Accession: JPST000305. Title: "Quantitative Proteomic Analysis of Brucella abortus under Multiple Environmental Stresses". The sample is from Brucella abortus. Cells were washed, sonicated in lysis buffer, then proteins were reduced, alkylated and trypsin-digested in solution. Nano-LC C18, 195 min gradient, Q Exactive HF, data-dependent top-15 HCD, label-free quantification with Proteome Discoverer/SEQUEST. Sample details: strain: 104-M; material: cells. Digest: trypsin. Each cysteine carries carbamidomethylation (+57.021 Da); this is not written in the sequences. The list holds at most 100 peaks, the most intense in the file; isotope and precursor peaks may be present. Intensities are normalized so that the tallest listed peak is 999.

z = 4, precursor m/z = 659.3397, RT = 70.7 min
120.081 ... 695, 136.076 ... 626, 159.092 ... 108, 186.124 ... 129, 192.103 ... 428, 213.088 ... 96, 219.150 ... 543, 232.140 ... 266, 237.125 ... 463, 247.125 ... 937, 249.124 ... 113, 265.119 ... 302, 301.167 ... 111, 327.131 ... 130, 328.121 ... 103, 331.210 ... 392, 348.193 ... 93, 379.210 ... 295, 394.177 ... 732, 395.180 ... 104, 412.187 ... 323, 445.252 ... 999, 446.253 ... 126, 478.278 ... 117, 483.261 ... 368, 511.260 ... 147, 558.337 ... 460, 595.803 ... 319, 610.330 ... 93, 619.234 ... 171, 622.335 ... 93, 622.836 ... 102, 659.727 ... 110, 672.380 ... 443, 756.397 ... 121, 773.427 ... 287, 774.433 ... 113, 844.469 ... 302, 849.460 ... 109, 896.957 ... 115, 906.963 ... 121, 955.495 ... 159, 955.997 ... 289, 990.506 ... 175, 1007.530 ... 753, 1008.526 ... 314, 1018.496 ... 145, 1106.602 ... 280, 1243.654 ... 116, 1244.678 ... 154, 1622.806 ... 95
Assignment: YTFVVDPDNVIQHVYATNLNVGR
Confidence: very strong
Modifications: none
Formula: C119H180N32O36
Calculated monoisotopic mass: 2633.3238 Da
Precursor error: +2.2 ppm
From protein: Alkyl hydroperoxide reductase C (ahpC, Q578J3)
Location: 130-152
Precursor neutral mass: 2633.330 Da
Order taken from the database: Y1-T2, N9-Q12, G22-R23
Ions assigned:
imm F: 120.08
imm Y: 136.08
internal DP: 213.09
y2: 232.14
a2: 237.13
internal TF: 249.12
b2: 265.12
internal PDN: 327.13
y3: 331.21
internal TFV: 348.19
internal IQH: 379.21
b3-H2O: 394.18
b3-H2O iso1: 395.18
b3: 412.19
y4: 445.25
y4 iso1: 446.25
internal VIQH: 478.28
a4: 483.26
b4: 511.26
y5: 558.34
b5: 610.33
y11 2+: 622.34
y11 2+ iso1: 622.84
y6: 672.38
y7-NH3: 756.40
y7: 773.43
y7 iso1: 774.43
y8: 844.47
y15 2+: 849.46
y16 2+: 906.96
y17 2+: 955.50
y17 2+ iso1: 956.00
y9-NH3: 990.51
y9: 1007.53
y9 iso1: 1008.53
y10: 1106.60
y11: 1243.65